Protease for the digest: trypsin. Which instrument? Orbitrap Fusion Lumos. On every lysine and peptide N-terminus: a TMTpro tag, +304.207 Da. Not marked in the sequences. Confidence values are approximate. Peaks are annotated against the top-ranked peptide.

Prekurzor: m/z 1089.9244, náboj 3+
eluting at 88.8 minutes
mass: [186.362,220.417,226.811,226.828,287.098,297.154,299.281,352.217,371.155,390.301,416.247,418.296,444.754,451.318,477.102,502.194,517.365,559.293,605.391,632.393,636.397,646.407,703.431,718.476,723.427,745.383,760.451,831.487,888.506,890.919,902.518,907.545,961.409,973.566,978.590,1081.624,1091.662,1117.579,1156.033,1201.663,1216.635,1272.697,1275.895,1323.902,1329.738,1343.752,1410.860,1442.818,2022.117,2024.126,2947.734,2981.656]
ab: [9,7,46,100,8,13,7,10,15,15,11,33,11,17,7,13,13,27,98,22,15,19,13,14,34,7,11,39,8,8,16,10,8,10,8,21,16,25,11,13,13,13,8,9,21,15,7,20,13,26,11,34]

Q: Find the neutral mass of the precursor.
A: 3266.751 Da; that is (m/z − 1.00728) times 3.

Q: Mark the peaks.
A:
451.318 y1 +K
605.391 y3 +PG
718.476 y4 +L
418.296 b1 +I
517.365 b2 +V
632.393 b3 +D
703.431 b4 +A
831.487 b5 +Q
888.506 b6 +G
1117.579 b8 +ND
1216.635 b9 +V
1329.738 b10 +L
1442.818 b11 +I
390.301 a1
287.098 internal GND
297.154 internal PAQ
371.155 internal PGTD
502.194 internal PGTDM

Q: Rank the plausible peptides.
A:
1) IVDAQGNDVLIPGTDMPAQYFLPGK (0.99)

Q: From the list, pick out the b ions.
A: b1, b2, b3, b4, b5, b6, b8, b9, b10 and b11.

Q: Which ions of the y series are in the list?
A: y1, y3 and y4.